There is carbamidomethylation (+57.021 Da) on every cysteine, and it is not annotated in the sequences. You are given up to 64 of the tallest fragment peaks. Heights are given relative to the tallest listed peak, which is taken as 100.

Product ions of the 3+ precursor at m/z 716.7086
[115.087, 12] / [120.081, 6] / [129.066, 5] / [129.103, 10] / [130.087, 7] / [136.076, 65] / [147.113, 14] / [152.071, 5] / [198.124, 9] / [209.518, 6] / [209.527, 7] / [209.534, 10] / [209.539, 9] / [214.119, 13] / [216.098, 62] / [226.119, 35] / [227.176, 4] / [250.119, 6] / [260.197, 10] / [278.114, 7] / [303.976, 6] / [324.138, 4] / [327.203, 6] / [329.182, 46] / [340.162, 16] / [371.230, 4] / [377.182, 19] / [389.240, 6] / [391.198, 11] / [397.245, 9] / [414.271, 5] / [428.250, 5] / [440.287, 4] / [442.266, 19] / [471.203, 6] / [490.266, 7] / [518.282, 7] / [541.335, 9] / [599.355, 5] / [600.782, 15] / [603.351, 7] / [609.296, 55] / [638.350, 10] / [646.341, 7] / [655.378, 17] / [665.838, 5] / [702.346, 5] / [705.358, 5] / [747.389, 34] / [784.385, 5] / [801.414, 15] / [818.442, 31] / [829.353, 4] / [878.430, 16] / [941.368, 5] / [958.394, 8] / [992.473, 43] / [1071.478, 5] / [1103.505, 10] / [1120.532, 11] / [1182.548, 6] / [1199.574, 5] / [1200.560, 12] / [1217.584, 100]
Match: TNLIVNYLPQNMTQEELK (0.99)
Mods: none
Chemical formula: C94H154N24O31S
Theoretical neutral mass: 2147.0933 Da
Error: +5.0 ppm
Matched intensity: 85%
Bonds covered: 16 of 17
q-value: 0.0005
Protein: ELAV-like protein 2 (Elavl2, Q60899)
Position in protein: 39-56
Species: Mus musculus
Marked peaks: 129.103 [y1-H2O], 130.087 [y1-NH3], 136.076 [Y immonium], 147.113 [y1], 198.124 [int(PQ-CO)], 214.119 [int(VN)], 216.098 [b2], 226.119 [int(PQ)], 227.176 [int(LI)], 250.119 [int(NY-CO)], 260.197 [y2], 278.114 [int(NY)], 327.203 [int(IVN)], 329.182 [b3], 340.162 [int(PQN)], 371.230 [y3-H2O], 377.182 [int(VNY)], 389.240 [y3], 391.198 [int(NYL)], 414.271 [a4], 440.287 [int(NLIV)], 442.266 [b4], 471.203 [int(PQNM)], 490.266 [int(IVNY)], 518.282 [y4], 541.335 [b5], 600.782 [y10-NH3++], 609.296 [y10++], 638.350 [b6-NH3], 646.341 [y5], 655.378 [b6], 665.838 [y11++], 747.389 [y6], 801.414 [b7-NH3], 818.442 [b7], 878.430 [y7], 992.473 [y8], 1103.505 [y9-NH3], 1120.532 [y9], 1199.574 [y10-H2O], 1200.560 [y10-NH3], 1217.584 [y10]

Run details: Species: Mus musculus. Digest: trypsin. How were the ions fragmented? By HCD.